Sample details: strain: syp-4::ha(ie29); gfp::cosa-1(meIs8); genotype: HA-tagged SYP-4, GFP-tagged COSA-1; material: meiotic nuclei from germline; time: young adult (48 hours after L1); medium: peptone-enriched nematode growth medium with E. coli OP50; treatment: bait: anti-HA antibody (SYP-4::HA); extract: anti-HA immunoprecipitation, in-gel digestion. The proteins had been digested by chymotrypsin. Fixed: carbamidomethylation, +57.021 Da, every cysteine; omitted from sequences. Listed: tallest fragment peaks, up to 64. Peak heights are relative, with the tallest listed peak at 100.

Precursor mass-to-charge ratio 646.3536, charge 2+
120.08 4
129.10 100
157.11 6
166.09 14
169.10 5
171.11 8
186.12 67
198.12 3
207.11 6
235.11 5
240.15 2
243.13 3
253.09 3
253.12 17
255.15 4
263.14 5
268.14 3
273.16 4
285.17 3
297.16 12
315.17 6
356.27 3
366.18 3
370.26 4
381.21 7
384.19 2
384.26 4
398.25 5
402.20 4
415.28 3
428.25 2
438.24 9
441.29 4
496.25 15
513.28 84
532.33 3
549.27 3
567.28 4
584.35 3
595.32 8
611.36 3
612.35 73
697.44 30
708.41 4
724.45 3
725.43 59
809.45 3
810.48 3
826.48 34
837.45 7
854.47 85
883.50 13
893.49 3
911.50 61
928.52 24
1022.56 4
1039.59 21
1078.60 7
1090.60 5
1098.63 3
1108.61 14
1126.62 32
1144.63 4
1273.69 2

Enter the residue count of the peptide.
Its length is 11 residues.

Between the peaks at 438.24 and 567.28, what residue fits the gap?
The gap is 129.04, which matches glutamate (E), residue mass 129.04.

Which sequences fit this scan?
RQIDVIEGKSF
Match confidence: 0.99

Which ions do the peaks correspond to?
immonium F	120.08
y1	166.09
internal GK	186.12
y2-H2O	235.11
internal IE	243.13
y2	253.12
internal GKS-H2O	255.15
b2-NH3	268.14
internal GKS	273.16
b2	285.17
internal EGK-H2O	297.16
internal EGK	315.17
a3	370.26
y3	381.21
b3	398.25
internal EGKS	402.20
internal IEGK	428.25
y4	438.24
b4-NH3	496.25
b4	513.28
y5-H2O	549.27
y5	567.28
a5	584.35
b5-NH3	595.32
b5	612.35
a6	697.44
b6-NH3	708.41
b6	725.43
a7	826.48
b7-NH3	837.45
b7	854.47
a8	883.50
b8-H2O	893.49
b8	911.50
b9-NH3	1022.56
b9	1039.59
a10	1098.63
b10-H2O	1108.61
b10	1126.62